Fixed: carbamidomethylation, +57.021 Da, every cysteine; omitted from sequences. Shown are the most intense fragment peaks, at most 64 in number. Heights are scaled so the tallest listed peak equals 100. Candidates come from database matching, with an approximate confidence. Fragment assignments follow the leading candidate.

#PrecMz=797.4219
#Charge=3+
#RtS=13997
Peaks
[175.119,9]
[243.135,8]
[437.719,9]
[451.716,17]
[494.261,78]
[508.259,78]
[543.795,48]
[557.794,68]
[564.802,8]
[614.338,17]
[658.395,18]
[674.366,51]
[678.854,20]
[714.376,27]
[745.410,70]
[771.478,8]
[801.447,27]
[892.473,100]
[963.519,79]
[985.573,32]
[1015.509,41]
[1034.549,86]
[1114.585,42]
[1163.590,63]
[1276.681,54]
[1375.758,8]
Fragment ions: {"243.135": "internal-LE", "451.716": "b7++", "508.259": "b8++", "557.794": "b9++", "614.338": "b10++", "674.366": "y6+", "678.854": "b11++", "714.376": "b12++", "745.410": "y7+", "892.473": "y8+", "963.519": "y9+", "1015.509": "b8+", "1034.549": "y10+", "1114.585": "b9+", "1163.590": "y11+", "1276.681": "y12+", "1375.758": "y13+"}
Rank 1: AKRAECWIVLEAAFAAEEVVK
Probability: 90%
PTMs: only the fixed ones; Calculated monoisotopic mass: 2389.2464 Da; Protein match: 30S ribosomal protein S1 (rpsA, Q88M03)

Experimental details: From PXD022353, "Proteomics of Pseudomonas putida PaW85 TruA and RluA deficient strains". The sample analysed here came from Pseudomonas putida KT2440. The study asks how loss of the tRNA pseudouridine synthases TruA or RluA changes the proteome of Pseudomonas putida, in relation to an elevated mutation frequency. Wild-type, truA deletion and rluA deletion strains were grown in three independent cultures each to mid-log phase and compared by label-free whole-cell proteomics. The sample: strain: PaW85 (KT2440 isogenic); material: whole cells; genotype: wild type; medium: M9 glucose + casamino acids; time: mid-log phase. Protein digestion was performed with trypsin. The experiment used LTQ Orbitrap XL as its mass spectrometer.